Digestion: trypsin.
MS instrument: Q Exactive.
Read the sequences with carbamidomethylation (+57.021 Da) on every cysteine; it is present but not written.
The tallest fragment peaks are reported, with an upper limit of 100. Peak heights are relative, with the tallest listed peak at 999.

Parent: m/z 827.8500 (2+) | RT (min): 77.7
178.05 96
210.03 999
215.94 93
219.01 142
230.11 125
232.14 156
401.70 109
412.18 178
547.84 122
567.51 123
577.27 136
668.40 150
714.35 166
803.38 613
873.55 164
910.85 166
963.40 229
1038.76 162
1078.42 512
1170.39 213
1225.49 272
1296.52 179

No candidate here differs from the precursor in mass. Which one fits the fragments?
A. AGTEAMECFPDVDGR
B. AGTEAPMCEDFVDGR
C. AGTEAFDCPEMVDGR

Answer: C
Matched b and y fragment ions: 4 for A, 4 for B and 8 for C.

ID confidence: 99%
Ion assignments:
| m/z | ion |
|---|---|
| 803.38 | y7 |
| 1078.42 | b10 |
| 1225.49 | y10 |
| 963.40 | y8 |
| 1296.52 | y11 |
| 412.18 | b5-H2O |
| 232.14 | y2 |
| 577.27 | b6 |
| 230.11 | b3 |